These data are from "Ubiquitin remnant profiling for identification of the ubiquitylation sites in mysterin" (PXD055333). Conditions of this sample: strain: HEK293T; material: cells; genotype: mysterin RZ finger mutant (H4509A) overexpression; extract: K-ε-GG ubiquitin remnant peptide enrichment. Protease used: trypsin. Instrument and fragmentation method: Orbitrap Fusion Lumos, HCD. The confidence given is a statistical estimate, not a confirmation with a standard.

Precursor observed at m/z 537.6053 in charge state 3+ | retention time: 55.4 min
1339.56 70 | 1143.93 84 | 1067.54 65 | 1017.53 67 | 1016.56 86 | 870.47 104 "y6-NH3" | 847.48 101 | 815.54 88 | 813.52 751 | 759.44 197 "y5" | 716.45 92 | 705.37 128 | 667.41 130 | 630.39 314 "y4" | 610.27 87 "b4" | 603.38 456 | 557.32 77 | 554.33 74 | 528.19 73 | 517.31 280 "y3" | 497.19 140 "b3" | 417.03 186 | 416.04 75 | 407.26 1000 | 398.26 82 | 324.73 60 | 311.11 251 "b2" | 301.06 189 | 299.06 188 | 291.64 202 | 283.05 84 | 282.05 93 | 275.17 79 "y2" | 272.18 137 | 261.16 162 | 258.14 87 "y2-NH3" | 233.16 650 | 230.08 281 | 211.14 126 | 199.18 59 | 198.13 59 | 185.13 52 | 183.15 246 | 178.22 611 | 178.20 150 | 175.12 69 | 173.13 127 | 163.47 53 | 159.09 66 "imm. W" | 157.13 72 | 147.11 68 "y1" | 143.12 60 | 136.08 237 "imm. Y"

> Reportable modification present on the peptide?
Yes. What should be reported: oxidation on M2 and a diglycine remnant of ubiquitin on K9.

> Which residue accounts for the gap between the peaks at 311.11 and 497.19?
Gap 186.08: tryptophan (W), residue mass 186.08.

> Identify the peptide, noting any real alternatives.
YM(+15.99)WINQELK(+114.04)QK
Probability correct: 99%

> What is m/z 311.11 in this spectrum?
That's b2 at m/z 311.11, in other words the first 2 residues (YM), charge 1+.

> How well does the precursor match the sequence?
The theoretical m/z is 537.6047, which gives an error of +1.1 ppm.